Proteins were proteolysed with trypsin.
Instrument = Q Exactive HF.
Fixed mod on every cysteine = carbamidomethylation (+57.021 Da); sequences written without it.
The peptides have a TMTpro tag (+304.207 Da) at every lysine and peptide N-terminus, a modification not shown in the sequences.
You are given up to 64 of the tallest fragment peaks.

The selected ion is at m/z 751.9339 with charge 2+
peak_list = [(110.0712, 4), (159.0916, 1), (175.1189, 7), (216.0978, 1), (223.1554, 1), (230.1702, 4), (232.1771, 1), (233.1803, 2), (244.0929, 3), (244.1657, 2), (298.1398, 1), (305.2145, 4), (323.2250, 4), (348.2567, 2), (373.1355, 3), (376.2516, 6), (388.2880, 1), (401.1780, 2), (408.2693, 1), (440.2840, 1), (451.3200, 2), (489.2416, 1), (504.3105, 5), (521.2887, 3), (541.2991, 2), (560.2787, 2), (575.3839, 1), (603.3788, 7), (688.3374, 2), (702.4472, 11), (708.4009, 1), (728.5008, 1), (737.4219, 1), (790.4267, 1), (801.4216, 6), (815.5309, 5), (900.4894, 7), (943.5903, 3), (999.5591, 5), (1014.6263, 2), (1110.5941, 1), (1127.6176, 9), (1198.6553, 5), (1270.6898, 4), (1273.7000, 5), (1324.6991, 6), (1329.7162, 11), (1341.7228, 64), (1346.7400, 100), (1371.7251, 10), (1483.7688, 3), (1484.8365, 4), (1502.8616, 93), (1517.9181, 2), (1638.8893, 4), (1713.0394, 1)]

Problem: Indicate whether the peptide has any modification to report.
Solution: No modifications to list.

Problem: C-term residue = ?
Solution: Arginine, symbol R.

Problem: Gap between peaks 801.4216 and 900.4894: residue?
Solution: The gap is 99.0678, which matches valine (V), residue mass 99.0684.

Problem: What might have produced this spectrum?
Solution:
  AQVVLQAANER | 0.99

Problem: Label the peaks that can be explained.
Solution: 1502.8616 = precursor+; 702.4472 = b4+; 1127.6176 = y10+; 603.3788 = b3+; 175.1189 = y1+; 900.4894 = y8+; 376.2516 = b1+; 801.4216 = y7+; 815.5309 = b5+; 504.3105 = b2+; 999.5591 = y9+; 305.2145 = whole tag; 943.5903 = b6+; 688.3374 = y6+; 348.2567 = a1+; 560.2787 = y5+; 1014.6263 = b7+; 401.1780 = y3-NH3+; 575.3839 = a3+; 489.2416 = y4+; 1110.5941 = y10-NH3+

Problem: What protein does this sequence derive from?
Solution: Fascin (Fscn1, P85845), residues 261 to 271.